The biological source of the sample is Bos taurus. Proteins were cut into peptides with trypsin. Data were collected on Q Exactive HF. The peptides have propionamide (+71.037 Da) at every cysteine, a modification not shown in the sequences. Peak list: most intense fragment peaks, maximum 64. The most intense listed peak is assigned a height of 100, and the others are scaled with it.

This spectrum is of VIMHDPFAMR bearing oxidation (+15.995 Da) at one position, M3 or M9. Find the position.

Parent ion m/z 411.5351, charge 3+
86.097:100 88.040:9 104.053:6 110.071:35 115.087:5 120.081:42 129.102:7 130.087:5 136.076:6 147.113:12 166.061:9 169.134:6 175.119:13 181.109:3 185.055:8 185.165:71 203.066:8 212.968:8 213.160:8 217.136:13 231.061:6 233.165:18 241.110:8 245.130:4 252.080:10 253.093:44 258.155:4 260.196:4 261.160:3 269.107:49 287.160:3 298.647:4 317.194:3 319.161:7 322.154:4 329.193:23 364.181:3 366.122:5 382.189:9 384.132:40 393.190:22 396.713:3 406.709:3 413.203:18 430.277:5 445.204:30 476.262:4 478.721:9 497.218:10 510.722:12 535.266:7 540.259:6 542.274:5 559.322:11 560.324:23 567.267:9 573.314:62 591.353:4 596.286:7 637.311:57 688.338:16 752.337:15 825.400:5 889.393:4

The location is M9: VIMHDPFAM[+15.9949]R. Ion(s) y3 at 393.190, y7^2 at 445.204 and y5 at 637.311: match for M9, no match for M3.

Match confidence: 99%
Fragment assignments: 86.10 = imm. L/I; 88.04 = imm. D; 104.05 = imm. M; 110.07 = imm. H; 120.08 = imm. F; 175.12 = y1; 185.17 = a2; 213.16 = b2; 217.14 = internal IM-CO; 241.11 = internal MH-CO; 245.13 = internal IM; 253.09 = internal HD; 258.16 = y2-CH4SO; 269.11 = internal MH; 287.16 = y5-CH4SO^2; 298.65 = b5^2; 319.16 = y5^2; 322.15 = y2; 329.19 = y3-CH4SO; 382.19 = internal IMH; 384.13 = internal MHD; 393.19 = y3; 413.20 = y7-CH4SO^2; 445.20 = y7^2; 476.26 = y4-CH4SO; 478.72 = y8-CH4SO^2; 497.22 = internal IMHD; 510.72 = y8^2; 535.27 = y9-CH4SO^2; 540.26 = y4; 567.27 = y9^2; 573.31 = y5-CH4SO; 596.29 = b5; 637.31 = y5; 688.34 = y6-CH4SO; 752.34 = y6; 825.40 = y7-CH4SO; 889.39 = y7